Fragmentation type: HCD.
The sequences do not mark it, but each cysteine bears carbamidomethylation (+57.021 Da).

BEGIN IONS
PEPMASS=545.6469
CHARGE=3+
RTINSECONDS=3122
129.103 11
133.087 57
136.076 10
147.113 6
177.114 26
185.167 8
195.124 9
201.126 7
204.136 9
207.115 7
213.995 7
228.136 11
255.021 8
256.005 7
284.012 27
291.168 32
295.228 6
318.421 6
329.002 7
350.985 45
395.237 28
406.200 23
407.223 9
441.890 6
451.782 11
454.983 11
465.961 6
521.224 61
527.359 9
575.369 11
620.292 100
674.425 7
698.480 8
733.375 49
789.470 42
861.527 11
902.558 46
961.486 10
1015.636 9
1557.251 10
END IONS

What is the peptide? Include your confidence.
#1 KPHVLVDLLVDDSGK (99%)

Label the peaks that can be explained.
y1-H2O at 129.103; y1 at 147.113; y2 at 204.136; y3 at 291.168; b7 2+ at 395.237; y4 at 406.200; b8 2+ at 451.782; y5 at 521.224; b5 at 575.369; y6 at 620.292; y7 at 733.375; b7 at 789.470; b8 at 902.558; y9 at 961.486; b9 at 1015.636

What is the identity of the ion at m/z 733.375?
You are looking at y7 at m/z 733.375, which corresponds to the last 7 residues (LVDDSGK), charge 1+.

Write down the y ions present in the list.
y1, y2, y3, y4, y5, y6, y7 and y9.